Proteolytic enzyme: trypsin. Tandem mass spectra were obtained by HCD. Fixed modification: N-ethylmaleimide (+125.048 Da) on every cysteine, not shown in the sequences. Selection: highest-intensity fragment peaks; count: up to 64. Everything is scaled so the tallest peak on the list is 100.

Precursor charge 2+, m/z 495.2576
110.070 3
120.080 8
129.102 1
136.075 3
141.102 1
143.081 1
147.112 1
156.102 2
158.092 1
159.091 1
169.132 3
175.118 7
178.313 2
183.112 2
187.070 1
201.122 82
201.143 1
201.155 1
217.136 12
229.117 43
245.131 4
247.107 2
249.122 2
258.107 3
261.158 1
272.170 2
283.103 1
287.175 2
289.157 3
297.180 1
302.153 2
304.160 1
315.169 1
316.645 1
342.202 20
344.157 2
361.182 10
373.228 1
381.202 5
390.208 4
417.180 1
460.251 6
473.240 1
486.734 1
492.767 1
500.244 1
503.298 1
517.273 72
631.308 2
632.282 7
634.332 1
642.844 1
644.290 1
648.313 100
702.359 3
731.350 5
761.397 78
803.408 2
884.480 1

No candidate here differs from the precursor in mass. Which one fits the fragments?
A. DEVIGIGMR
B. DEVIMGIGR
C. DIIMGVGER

C: DIIMGVGER.

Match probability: 0.99
Assigned peaks: y1-NH3 158.092; y1 175.118; internal GE 187.070; a2 201.122; internal IM-CO 217.136; b2 229.117; internal IM 245.131; internal IMG 302.153; y2 304.160; b3 342.202; y3-NH3 344.157; y3 361.182; y7++ 381.202; y4 460.251; b4 473.240; y5-NH3 500.244; y5 517.273; y6 648.313; y7 761.397